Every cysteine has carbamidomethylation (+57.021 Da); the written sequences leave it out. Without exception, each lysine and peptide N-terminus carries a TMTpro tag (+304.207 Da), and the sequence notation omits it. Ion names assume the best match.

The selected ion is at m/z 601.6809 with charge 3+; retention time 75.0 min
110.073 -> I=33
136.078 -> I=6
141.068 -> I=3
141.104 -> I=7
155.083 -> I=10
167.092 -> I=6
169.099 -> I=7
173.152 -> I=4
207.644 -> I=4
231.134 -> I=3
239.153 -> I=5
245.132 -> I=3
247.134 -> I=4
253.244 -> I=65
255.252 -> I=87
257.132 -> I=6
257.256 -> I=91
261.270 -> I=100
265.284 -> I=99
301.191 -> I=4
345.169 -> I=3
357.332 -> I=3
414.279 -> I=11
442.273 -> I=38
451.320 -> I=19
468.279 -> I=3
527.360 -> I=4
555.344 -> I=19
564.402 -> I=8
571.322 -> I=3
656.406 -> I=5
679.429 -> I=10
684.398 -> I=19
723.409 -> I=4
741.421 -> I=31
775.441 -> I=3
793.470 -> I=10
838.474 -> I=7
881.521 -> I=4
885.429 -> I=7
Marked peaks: 110.073 = immonium H, 414.279 = a1+, 442.273 = b1+, 451.320 = y1+, 527.360 = a2+, 564.402 = y2+, 656.406 = a3+, 679.429 = y3+, 684.398 = b3+, 723.409 = b4-H2O+, 741.421 = b4+, 793.470 = y4+, 838.474 = b5+
Sequence: HLEGPATNDLK
Match probability: 0.99
Modified residues: only the fixed ones; Mass error: +1.4 ppm; Intensity explained: 26%; Organism: Cricetulus griseus; Observed mass: 1802.021 Da; Residues the ladder does not order: L2-E3, A6-T7

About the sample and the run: The origin of the sample is Cricetulus griseus. Cell pellets lysed in RIPA, reduced/alkylated, on-bead trypsin digestion (KingFisher), TMTpro 16plex labeling, mixed, high-pH reversed-phase fractionation; nanoLC on Aurora C18 column with timsTOF Pro in DDA-PASEF positive mode. Sample conditions: run type: fraction series; strain: CHO-K1 GS; material: cells; extract: tryptic peptides, high pH reversed-phase fraction; fraction: fraction 2. enzyme=trypsin. Instrument: timsTOF Pro.